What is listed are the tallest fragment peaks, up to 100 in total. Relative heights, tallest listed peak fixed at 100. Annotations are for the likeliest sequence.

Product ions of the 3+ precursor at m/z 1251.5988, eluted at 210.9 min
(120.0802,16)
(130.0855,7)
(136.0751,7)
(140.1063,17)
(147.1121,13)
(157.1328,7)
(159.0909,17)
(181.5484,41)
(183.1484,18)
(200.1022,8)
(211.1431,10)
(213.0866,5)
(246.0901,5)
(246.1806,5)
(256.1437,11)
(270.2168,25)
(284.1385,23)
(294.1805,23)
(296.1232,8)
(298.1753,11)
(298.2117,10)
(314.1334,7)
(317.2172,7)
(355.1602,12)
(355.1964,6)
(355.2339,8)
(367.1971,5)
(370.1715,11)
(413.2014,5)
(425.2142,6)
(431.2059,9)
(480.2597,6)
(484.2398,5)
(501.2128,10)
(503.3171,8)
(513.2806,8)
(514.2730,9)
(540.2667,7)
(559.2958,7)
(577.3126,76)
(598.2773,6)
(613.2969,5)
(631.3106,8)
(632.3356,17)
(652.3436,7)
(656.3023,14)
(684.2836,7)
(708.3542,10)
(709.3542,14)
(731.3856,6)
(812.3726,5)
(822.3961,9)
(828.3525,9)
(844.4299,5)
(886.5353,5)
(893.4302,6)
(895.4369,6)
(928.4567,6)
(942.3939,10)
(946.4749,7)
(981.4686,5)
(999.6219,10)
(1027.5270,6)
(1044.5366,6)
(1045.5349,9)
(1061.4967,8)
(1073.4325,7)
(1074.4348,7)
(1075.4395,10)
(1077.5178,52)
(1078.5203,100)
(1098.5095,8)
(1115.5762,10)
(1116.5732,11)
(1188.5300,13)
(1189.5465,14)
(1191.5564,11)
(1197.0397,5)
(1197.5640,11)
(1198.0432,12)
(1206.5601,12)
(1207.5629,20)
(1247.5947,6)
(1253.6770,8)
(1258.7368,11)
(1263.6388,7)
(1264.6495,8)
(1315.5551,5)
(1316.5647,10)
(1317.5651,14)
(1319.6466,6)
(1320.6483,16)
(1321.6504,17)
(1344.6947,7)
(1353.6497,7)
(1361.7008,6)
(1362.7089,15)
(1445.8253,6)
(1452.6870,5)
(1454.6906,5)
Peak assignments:
y4	577.3126
y9	1077.5178
y2	294.1805
W immonium	159.0909
F immonium	120.0802
b12	1362.7089
y10-NH3	1189.5465
y1	147.1121
y10	1206.5601
int PSAN	370.1715
b10	1116.5732
int PIS	298.1753
y5	708.3542
int PSANM	501.2128
b9	1045.5349
y6	822.3961
int PWF	431.2059
b11 isotope	1264.6495
int PDT-H2O	296.1232
int PDTVAF	631.3106
y1-NH3	130.0855
int PDT	314.1334
Y immonium	136.0751
b11	1263.6388
b12-H2O	1344.6947
y11	1319.6466
y7	893.4302
b9-H2O	1027.5270
b8-H2O	928.4567
y3	480.2597
int PISG	355.1964
int PDTV	413.2014
y26++	1454.6906
int PDTVA	484.2398
Likeliest peptide: K(+57.02)IGYNPDTVAFVPISGWNGDNMLEPSANMPWFK - uncertain; or KIGYNPD(+57.02)TVAFVPISGWNGDNMLEPSANMPWFK - outside chance
The peaks do not settle the modification site.

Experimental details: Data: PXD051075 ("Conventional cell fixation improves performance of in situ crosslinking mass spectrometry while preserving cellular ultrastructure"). The study covers Escherichia coli and Homo sapiens. Sample details: strain: A549; material: cells; treatment: no fixation; dose: 1 mM labeling reagent; time: 30 min labeling; medium: Ham's F-12K with 10% FBS. Digestion: trypsin. Instrument used: Orbitrap Eclipse. Fragmentation used: HCD.